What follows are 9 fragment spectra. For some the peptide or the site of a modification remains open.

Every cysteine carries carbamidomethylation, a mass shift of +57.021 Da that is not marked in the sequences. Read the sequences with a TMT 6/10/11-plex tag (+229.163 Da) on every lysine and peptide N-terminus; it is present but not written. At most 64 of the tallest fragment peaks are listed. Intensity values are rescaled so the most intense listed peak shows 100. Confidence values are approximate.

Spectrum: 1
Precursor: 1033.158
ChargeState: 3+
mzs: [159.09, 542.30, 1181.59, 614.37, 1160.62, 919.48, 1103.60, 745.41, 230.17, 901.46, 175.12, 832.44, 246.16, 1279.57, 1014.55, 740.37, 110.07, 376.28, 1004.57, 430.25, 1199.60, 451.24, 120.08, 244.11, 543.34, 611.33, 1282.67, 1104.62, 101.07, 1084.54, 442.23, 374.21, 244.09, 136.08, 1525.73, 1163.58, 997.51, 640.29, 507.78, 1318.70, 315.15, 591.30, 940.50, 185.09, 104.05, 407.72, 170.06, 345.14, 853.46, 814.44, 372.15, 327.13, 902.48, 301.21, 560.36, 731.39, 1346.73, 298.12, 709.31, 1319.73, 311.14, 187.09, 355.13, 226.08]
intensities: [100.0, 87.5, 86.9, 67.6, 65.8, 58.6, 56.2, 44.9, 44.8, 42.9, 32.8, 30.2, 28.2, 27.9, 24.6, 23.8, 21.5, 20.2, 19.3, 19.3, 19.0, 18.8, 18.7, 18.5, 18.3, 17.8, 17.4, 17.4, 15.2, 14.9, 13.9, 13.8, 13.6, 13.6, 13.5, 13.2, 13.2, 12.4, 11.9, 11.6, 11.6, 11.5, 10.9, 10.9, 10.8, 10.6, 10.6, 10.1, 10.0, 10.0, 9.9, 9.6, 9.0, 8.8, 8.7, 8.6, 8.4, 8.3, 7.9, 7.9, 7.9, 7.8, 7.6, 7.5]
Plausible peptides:
  AELAMSSLAGWQNETPSGSLES(+79.97)PAQAR [0.99]
PTMs: phosphorylation on S22
What each peak is: [(101.07, "imm(Q)"), (104.05, "imm(M)"), (159.09, "imm(W)"), (175.12, "y1"), (185.09, "internal-PS"), (226.08, "internal-NE-H2O"), (230.17, "tag ion"), (244.09, "internal-NE"), (244.11, "internal-GW"), (246.16, "y2"), (301.21, "b1"), (315.15, "internal-WQ"), (327.13, "internal-NET-H2O"), (345.14, "internal-NET"), (372.15, "internal-QNE"), (374.21, "y3"), (430.25, "b2"), (442.23, "internal-PSGSL"), (542.30, "y5"), (543.34, "b3"), (591.30, "y12-H3PO4²⁺"), (611.33, "y6-H3PO4"), (614.37, "b4"), (640.29, "y12²⁺"), (709.31, "y6"), (740.37, "y7-H3PO4"), (745.41, "b5"), (832.44, "b6"), (853.46, "y8-H3PO4"), (901.46, "b7-H2O"), (919.48, "b7"), (997.51, "y10-H3PO4"), (1014.55, "b8-H2O"), (1084.54, "y11-H3PO4"), (1103.60, "b9"), (1160.62, "b10"), (1181.59, "y12-H3PO4"), (1279.57, "y12"), (1525.73, "y15-H3PO4")]

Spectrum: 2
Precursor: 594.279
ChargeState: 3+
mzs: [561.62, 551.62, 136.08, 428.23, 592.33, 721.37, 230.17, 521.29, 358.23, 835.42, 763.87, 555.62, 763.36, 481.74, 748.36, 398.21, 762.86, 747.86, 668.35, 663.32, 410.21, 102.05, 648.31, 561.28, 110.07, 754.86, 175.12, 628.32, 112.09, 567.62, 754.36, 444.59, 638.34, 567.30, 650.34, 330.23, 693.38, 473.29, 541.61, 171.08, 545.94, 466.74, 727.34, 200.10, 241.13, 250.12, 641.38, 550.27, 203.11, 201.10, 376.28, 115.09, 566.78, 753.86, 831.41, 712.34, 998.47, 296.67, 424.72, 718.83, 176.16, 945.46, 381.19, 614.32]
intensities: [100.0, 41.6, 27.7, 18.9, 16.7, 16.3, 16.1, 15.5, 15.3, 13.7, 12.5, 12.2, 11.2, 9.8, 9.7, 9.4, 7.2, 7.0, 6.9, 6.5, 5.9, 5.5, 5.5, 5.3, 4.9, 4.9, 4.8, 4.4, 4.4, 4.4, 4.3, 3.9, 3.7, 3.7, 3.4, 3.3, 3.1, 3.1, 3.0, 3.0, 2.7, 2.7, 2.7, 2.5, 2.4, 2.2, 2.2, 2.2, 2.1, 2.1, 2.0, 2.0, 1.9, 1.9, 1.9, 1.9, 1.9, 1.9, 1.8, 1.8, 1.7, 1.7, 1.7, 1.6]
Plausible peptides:
  QYAENYTRPSS(+79.97)R [0.55]
  QYAENYTRPS(+79.97)SR [0.45]
These differ only in where the modification sits.
From protein: Leucine-rich repeat flightless-interacting protein 2 (Lrrfip2, Q4V7E8)
What each peak is under the best match: [(102.05, "imm(E)"), (112.09, "imm(R-NH3)"), (136.08, "imm(Y)"), (175.12, "y1"), (230.17, "tag ion"), (330.23, "a1"), (358.23, "b1"), (424.72, "y7-H3PO4²⁺"), (428.23, "y4-H3PO4"), (481.74, "y8-H3PO4²⁺"), (521.29, "b2"), (561.62, "precursor-H3PO4³⁺"), (592.33, "b3"), (628.32, "b8²⁺"), (663.32, "y11-H3PO4²⁺"), (693.38, "a4"), (721.37, "b4"), (835.42, "b5"), (998.47, "b6")]

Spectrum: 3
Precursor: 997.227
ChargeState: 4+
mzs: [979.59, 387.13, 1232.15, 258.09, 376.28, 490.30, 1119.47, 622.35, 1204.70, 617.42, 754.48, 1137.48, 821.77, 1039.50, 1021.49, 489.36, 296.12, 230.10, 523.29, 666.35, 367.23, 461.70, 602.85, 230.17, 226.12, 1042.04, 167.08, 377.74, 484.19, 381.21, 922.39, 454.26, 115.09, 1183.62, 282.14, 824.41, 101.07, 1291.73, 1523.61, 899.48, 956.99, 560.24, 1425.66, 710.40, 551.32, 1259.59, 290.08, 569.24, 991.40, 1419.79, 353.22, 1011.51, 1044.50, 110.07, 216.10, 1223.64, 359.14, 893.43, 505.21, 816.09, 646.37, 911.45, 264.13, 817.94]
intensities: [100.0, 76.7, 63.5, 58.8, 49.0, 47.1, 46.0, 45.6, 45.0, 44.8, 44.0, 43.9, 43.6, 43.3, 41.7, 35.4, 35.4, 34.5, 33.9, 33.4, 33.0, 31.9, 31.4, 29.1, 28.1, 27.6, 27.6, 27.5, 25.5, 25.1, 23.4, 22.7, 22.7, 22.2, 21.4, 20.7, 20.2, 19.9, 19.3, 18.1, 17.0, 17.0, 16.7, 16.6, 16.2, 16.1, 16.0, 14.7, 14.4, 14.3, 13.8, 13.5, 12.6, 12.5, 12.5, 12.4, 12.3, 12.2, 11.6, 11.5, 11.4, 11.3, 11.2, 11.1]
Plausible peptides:
  HSS(+79.97)VSDSQPCEPPSVGIDYSQGASPQPQHQLK [0.75]
  HSSVS(+79.97)DSQPCEPPSVGIDYSQGASPQPQHQLK [0.15]
These differ only in where the modification sits.
What each peak is under the best match: [(101.07, "imm(Q)"), (110.07, "imm(H)"), (216.10, "internal-SQ"), (226.12, "internal-QP"), (230.10, "internal-PC-CO"), (230.17, "tag ion"), (258.09, "internal-PC"), (264.13, "internal-PPS-H2O"), (282.14, "internal-PPS"), (290.08, "internal-CE"), (367.23, "b1"), (376.28, "y1"), (377.74, "y4²⁺"), (381.21, "internal-PPSV"), (387.13, "internal-PCE"), (454.26, "b2"), (461.70, "b6²⁺"), (484.19, "internal-PCEP"), (489.36, "y2"), (490.30, "y6²⁺"), (505.21, "b7²⁺"), (523.29, "b3-H3PO4"), (551.32, "internal-PPSVGI"), (560.24, "b8-H2O²⁺"), (569.24, "b8²⁺"), (602.85, "y8²⁺"), (617.42, "y3"), (622.35, "b4-H3PO4"), (646.37, "y9²⁺"), (710.40, "y11²⁺"), (754.48, "y4"), (817.94, "y13²⁺"), (821.77, "y21³⁺"), (824.41, "b6-H3PO4"), (899.48, "y14²⁺"), (911.45, "b7-H3PO4"), (922.39, "b6"), (956.99, "y15²⁺"), (979.59, "y6"), (991.40, "b7-H2O"), (1039.50, "b8-H3PO4"), (1042.04, "y17²⁺"), (1119.47, "b8-H2O"), (1137.48, "b8"), (1183.62, "y20²⁺"), (1204.70, "y8"), (1223.64, "y21-NH3²⁺"), (1232.15, "y21²⁺"), (1291.73, "y9"), (1419.79, "y11"), (1523.61, "b11")]

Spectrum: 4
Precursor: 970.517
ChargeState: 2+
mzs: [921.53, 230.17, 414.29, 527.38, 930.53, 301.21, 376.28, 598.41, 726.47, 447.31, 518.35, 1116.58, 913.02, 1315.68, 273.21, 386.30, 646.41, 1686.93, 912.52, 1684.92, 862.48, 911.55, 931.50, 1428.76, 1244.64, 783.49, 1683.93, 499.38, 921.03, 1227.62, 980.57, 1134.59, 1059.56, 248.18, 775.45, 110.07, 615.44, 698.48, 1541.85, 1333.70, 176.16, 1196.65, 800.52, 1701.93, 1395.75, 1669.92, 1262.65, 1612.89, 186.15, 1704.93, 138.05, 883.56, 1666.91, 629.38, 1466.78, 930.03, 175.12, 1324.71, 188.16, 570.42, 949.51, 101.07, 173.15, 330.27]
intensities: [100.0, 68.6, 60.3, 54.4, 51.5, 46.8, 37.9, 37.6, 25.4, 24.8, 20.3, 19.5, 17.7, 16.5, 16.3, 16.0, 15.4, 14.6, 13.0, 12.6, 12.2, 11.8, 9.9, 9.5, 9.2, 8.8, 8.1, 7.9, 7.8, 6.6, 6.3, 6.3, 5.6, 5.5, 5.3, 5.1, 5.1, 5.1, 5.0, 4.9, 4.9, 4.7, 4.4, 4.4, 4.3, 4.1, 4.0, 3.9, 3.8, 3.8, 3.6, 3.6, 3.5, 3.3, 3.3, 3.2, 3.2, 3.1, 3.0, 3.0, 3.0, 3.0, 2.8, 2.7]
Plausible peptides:
  ALLAQGQS(+79.97)SEQAAK [0.98]
PTMs: phosphorylation on S8
From protein: Protein deacetylase HDAC6 (Hdac6, A0A8I6GM68)
What each peak is: [(101.07, "imm(Q)"), (230.17, "tag ion"), (273.21, "a1"), (301.21, "b1"), (376.28, "y1"), (386.30, "a2"), (414.29, "b2"), (447.31, "y2"), (499.38, "a3"), (518.35, "y3"), (527.38, "b3"), (570.42, "a4"), (598.41, "b4"), (629.38, "y4-NH3"), (646.41, "y4"), (698.48, "a5"), (726.47, "b5"), (775.45, "y5"), (783.49, "b6"), (862.48, "y6"), (883.56, "a7"), (911.55, "b7"), (921.53, "precursor-H3PO4²⁺"), (931.50, "y7-H3PO4"), (980.57, "b8-H3PO4"), (1059.56, "y8-H3PO4"), (1116.58, "y9-H3PO4"), (1196.65, "b10-H3PO4"), (1244.64, "y10-H3PO4"), (1315.68, "y11-H3PO4"), (1324.71, "b11-H3PO4"), (1395.75, "b12-H3PO4"), (1428.76, "y12-H3PO4"), (1466.78, "b13-H3PO4"), (1541.85, "y13-H3PO4")]

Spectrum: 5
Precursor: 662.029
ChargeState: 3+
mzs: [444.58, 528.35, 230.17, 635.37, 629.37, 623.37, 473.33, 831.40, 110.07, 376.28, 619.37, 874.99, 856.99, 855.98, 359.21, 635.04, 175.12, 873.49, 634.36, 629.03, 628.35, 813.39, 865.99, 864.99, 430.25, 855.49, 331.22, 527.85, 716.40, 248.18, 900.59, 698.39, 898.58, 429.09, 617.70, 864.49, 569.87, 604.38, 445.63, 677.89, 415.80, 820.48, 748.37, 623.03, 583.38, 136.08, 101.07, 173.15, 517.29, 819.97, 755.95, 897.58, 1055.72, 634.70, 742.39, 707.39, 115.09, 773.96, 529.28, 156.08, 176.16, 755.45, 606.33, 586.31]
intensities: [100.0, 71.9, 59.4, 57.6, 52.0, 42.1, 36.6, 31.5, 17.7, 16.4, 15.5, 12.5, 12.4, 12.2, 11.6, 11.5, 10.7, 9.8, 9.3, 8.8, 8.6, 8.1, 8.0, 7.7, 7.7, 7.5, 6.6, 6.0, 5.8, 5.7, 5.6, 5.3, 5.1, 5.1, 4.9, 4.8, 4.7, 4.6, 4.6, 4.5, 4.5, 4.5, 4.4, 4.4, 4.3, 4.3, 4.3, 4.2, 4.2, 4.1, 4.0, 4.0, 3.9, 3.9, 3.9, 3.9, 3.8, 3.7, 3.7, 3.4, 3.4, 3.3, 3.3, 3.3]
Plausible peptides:
  EASSGST(+79.97)PQKPK [0.95]
PTMs: phosphorylation on T7
What each peak is: [(101.07, "imm(Q)"), (230.17, "tag ion"), (331.22, "a1"), (359.21, "b1"), (376.28, "y1"), (415.80, "y3²⁺"), (430.25, "b2"), (473.33, "y2"), (517.29, "b3"), (528.35, "y5²⁺"), (569.87, "y6-H3PO4²⁺"), (583.38, "internal-PQK"), (586.31, "b4-H2O"), (629.37, "precursor-H3PO4³⁺"), (707.39, "b10-H3PO4²⁺"), (748.37, "b6"), (831.40, "b7-H3PO4")]

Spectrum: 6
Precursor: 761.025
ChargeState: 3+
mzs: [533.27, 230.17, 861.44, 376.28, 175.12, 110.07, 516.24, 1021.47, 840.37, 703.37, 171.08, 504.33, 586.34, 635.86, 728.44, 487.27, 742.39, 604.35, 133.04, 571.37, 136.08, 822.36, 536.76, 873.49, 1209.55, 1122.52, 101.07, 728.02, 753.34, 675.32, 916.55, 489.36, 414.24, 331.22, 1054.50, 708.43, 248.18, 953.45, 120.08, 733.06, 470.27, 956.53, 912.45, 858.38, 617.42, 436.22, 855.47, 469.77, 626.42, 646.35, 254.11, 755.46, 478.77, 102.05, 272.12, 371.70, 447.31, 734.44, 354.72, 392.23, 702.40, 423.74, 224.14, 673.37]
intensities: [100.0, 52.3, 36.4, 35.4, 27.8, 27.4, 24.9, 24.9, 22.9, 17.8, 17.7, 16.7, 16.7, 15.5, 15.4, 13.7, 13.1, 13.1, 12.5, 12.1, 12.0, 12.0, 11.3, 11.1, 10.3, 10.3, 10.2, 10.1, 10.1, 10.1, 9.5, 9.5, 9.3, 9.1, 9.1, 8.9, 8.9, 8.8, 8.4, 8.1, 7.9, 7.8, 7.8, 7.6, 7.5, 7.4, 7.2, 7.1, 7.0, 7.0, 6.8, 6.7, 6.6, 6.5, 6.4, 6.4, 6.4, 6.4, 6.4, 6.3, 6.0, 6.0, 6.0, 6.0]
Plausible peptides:
  TSSVS(+79.97)SLTSTCTGGIPSSSR [0.35]
  TSS(+79.97)VSSLTSTCTGGIPSSSR [0.30]
  TS(+79.97)SVSSLTSTCTGGIPSSSR [0.30]
These differ only in where the modification sits.
From protein: Nuclear envelope pore membrane protein POM 121 (Pom121, P52591)
What each peak is under the best match: [(133.04, "imm(C(cam))"), (175.12, "y1"), (230.17, "tag ion"), (254.11, "internal-PSS-H2O"), (272.12, "internal-PSS"), (331.22, "b1"), (371.70, "y8-H2O²⁺"), (436.22, "y4"), (487.27, "b3-H2O"), (516.24, "y5-NH3"), (533.27, "y5"), (586.34, "b4-H2O"), (604.35, "b4"), (646.35, "y6"), (673.37, "b5-H3PO4"), (703.37, "y7"), (742.39, "y8-H2O"), (753.34, "b5-H2O"), (840.37, "b6-H2O"), (858.38, "b6"), (861.44, "y9"), (873.49, "b7-H3PO4"), (953.45, "b7-H2O"), (1021.47, "y10"), (1054.50, "b8-H2O"), (1122.52, "y11"), (1209.55, "y12")]

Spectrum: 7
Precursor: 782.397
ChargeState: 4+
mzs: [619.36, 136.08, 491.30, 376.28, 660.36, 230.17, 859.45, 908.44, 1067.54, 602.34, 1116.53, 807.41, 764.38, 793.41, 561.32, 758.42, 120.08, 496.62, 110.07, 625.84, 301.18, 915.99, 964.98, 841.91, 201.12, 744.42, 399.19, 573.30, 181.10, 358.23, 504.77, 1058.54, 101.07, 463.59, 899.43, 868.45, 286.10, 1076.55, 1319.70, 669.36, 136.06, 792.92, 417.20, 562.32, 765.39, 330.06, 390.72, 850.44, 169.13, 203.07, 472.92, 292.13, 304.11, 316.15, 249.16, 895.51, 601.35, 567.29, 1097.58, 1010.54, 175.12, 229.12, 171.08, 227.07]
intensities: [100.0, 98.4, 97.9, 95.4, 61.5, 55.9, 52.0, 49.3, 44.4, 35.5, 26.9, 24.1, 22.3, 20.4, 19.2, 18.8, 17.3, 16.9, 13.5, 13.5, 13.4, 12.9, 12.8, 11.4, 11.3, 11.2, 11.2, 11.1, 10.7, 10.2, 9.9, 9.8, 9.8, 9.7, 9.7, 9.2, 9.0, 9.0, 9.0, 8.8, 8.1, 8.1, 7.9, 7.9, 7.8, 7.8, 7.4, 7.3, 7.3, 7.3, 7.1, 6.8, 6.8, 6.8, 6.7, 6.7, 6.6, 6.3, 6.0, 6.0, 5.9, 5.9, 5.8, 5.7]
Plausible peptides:
  QGFSDKES(+79.97)PVSDLTSDLYQDK [0.99]
PTMs: phosphorylation on S8
From protein: Microtubule-associated protein 1B (Map1b, P15205)
What each peak is: [(101.07, "imm(Q)"), (120.08, "imm(F)"), (136.08, "imm(Y)"), (201.12, "internal-DL-CO"), (203.07, "internal-SD"), (229.12, "internal-DL"), (230.17, "tag ion"), (286.10, "internal-TSD-H2O"), (292.13, "internal-YQ"), (301.18, "y3-H2O²⁺"), (304.11, "internal-TSD"), (316.15, "internal-SDL"), (358.23, "b1"), (376.28, "y1"), (399.19, "internal-PVSD"), (417.20, "internal-SDLT"), (491.30, "y2"), (561.32, "b6²⁺"), (562.32, "b3"), (601.35, "y3-H2O"), (602.34, "y3-NH3"), (619.36, "y3"), (625.84, "b7²⁺"), (660.36, "b8-H3PO4²⁺"), (758.42, "b10-H3PO4²⁺"), (764.38, "b5"), (765.39, "y4-NH3"), (807.41, "b10²⁺"), (841.91, "b11-H2O²⁺"), (859.45, "b12-H3PO4²⁺"), (895.51, "y5"), (899.43, "b12-H2O²⁺"), (908.44, "b12²⁺"), (915.99, "b13-H3PO4²⁺"), (964.98, "b13²⁺"), (1010.54, "y6"), (1067.54, "b16-H3PO4²⁺"), (1097.58, "y7"), (1116.53, "b16²⁺"), (1319.70, "b8-H3PO4")]

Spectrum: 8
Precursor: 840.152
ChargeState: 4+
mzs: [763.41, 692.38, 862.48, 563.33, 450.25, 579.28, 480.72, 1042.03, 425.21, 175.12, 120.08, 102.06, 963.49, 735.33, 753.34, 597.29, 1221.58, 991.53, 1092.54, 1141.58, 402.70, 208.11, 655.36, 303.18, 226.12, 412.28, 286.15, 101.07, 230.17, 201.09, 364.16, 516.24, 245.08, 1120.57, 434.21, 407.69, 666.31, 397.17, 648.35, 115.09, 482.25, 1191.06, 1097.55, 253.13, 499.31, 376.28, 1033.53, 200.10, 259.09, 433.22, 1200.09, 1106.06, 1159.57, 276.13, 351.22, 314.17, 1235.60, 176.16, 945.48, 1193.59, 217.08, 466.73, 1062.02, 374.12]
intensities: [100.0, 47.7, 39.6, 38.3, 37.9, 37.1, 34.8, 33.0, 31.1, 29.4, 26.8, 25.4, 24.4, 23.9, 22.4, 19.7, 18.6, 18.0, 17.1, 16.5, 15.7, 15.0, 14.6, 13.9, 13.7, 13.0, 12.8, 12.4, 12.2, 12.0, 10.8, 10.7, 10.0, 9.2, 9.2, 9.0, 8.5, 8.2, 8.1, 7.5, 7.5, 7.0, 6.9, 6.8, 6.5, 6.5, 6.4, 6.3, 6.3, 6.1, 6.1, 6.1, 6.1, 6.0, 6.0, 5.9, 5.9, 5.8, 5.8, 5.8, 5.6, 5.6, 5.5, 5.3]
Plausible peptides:
  S(+79.97)LSSS(+79.97)PQAQPPRPAELSDEEVAELFQR [0.65]
  S(+79.97)LSS(+79.97)SPQAQPPRPAELSDEEVAELFQR [0.30]
These differ only in where the modification sits.
From protein: GRIP1-associated protein 1 (Gripap1, Q9JHZ4)
What each peak is under the best match: [(101.07, "imm(Q)"), (102.06, "imm(E)"), (120.08, "imm(F)"), (175.12, "y1"), (200.10, "internal-QA"), (201.09, "internal-AE"), (217.08, "internal-DE-CO"), (226.12, "internal-PQ"), (230.17, "tag ion"), (245.08, "internal-DE"), (259.09, "internal-EE"), (276.13, "internal-FQ"), (286.15, "y2-NH3"), (303.18, "y2"), (314.17, "internal-AEL"), (351.22, "internal-PPR"), (374.12, "internal-DEE"), (397.17, "b1"), (412.28, "b2-H3PO4"), (433.22, "y3-NH3"), (450.25, "y3"), (499.31, "b3-H3PO4"), (563.33, "y4"), (579.28, "b3-H2O"), (597.29, "b3"), (666.31, "b4-H2O"), (692.38, "y5"), (753.34, "b5-H3PO4"), (763.41, "y6"), (862.48, "y7"), (991.53, "y8"), (1033.53, "y18-NH3²⁺"), (1042.03, "y18²⁺"), (1097.55, "y19-NH3²⁺"), (1106.06, "y19²⁺"), (1120.57, "y9"), (1141.58, "y20²⁺"), (1235.60, "y10")]

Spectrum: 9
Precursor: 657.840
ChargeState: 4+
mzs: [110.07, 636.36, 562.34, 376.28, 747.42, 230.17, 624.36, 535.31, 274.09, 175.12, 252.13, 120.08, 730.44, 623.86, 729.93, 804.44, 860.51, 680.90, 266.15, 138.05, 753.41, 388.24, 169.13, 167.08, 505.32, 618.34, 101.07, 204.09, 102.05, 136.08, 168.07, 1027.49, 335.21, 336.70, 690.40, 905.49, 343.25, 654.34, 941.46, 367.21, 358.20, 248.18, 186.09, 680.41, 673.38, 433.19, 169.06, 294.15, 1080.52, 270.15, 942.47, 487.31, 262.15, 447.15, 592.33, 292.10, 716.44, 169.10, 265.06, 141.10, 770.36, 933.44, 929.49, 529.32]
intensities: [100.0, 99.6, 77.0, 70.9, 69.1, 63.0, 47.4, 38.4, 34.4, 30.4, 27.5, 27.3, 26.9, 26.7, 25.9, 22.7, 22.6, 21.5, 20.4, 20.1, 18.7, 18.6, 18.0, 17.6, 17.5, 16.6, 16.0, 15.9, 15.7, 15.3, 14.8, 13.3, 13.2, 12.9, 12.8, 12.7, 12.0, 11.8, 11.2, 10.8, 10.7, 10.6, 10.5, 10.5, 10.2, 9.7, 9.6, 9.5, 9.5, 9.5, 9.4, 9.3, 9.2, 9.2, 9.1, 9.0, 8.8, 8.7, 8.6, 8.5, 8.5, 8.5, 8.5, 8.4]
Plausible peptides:
  SAFTPATATGSS(+79.97)PSPVLGQGEK [0.40]
  SAFTPATATGSSPS(+79.97)PVLGQGEK [0.35]
  SAFTPATATGS(+79.97)SPSPVLGQGEK [0.10]
  SAFTPATAT(+79.97)GSSPSPVLGQGEK [0.05]
These differ only in where the modification sits.
From protein: Intersectin-1 (Itsn1, Q9WVE9)
What each peak is under the best match: [(101.07, "imm(Q)"), (102.05, "imm(E)"), (120.08, "imm(F)"), (230.17, "tag ion"), (252.13, "internal-TPA-H2O"), (270.15, "internal-TPA"), (336.70, "y4-H2O²⁺"), (376.28, "y1"), (388.24, "b2"), (487.31, "y2-H2O"), (505.32, "y2"), (535.31, "b3"), (562.34, "y3"), (618.34, "b4-H2O"), (636.36, "b4"), (690.40, "y4"), (747.42, "y5"), (804.44, "b6"), (860.51, "y6"), (905.49, "b7")]

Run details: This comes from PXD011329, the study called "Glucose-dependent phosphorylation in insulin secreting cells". The sample under study is from Rattus norvegicus. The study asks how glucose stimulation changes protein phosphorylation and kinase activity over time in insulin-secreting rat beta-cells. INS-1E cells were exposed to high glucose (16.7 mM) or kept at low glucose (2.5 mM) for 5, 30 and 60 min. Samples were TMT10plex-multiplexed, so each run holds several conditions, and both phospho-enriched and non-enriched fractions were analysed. Proteins were subjected to digestion with trypsin. Analysis was carried out on LTQ Orbitrap Elite.